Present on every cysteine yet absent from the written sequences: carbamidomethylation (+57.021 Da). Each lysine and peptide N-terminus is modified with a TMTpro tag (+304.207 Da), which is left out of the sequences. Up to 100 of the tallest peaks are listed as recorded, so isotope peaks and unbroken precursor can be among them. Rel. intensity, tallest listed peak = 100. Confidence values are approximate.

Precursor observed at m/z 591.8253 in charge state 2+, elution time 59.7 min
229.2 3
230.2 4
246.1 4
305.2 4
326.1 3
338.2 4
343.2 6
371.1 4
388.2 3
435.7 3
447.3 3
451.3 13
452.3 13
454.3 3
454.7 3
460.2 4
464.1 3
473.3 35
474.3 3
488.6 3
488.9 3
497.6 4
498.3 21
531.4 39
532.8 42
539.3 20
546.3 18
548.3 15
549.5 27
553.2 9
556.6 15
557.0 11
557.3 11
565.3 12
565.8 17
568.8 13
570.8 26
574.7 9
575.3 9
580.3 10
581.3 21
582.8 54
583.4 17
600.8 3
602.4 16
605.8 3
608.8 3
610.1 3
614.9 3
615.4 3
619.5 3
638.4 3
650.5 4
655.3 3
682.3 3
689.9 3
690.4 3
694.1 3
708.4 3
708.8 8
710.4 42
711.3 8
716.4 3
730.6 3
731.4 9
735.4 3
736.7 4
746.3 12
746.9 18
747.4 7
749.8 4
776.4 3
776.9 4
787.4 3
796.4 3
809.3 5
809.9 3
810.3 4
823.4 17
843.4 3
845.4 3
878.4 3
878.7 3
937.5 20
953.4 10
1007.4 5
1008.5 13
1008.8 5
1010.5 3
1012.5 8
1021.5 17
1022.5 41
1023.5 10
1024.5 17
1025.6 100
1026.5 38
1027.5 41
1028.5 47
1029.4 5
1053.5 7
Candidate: FEELNAR, near certain, 99%
Modifications: only the fixed ones
Calculated monoisotopic mass: 1181.6365 Da
Explained intensity: 23%
Cleavages seen: 6 of 6
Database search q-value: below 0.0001
Source protein: DNA ligase (ligA, A0A291QFV7)
Observed mass: 1181.636 Da
Order not shown by the fragments: none
Ion assignments: 246.1 (y2+), 473.3 (y4+), 602.4 (y5+), 731.4 (y6+), 452.3 (b1+), 581.3 (b2+), 710.4 (b3+), 823.4 (b4+), 937.5 (b5+), 1008.5 (b6+), 229.2 (y2-NH3+), 343.2 (y3-NH3+), 682.3 (a3+), 582.8 (prec-H2O++), 474.3 (y4+ M+1), 711.3 (b3+ M+1)

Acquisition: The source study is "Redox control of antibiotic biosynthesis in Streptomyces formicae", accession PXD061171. In terms of species, the sample is from Streptomyces formicae. Experimental condition: material: whole-cell biomass; medium: SFM agar; time: 5 days growth. enzyme=trypsin. Fragmentation was carried out by CID, with Orbitrap Eclipse as the instrument. Fragment m/z values are accurate only to about 0.5.